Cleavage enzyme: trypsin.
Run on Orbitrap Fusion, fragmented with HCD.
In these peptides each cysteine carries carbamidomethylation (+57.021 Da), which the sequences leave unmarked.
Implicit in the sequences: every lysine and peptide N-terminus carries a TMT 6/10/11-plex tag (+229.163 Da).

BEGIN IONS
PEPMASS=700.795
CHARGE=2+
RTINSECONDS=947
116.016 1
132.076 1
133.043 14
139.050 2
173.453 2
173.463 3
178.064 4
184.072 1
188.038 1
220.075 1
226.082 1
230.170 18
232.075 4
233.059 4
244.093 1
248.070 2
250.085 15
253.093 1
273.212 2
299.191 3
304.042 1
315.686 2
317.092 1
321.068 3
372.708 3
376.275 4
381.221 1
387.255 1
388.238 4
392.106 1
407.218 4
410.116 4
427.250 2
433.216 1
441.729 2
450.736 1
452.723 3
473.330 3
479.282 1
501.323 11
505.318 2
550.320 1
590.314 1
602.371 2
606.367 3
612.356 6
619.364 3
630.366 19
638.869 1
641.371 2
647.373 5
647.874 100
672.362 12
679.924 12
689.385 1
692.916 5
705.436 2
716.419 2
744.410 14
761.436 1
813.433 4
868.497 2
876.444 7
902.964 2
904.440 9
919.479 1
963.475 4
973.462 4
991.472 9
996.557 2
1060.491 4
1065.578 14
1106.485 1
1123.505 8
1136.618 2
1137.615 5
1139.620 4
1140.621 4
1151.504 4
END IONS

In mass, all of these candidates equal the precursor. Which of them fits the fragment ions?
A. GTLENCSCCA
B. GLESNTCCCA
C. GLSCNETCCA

A: GTLENCSCCA. Count the b and y ions that match: 9 for A, 4 for B and 4 for C.

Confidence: high
Explained peaks:
y2 +CA 250.085
y3 +C 410.116
b2 +GT 388.238
b3 +L 501.323
b4 +E 630.366
b5 +N 744.410
b6 +C 904.440
b7 +S 991.472
b8 +C 1151.504
y2-H2O 232.075
y3-H2O 392.106
b4-H2O 612.356
b7-H2O 973.462
a3 473.330
a4 602.371
a5 716.419
a6 876.444
a7 963.475
a8 1123.505
immonium C(cam) 133.043
intact tag 230.170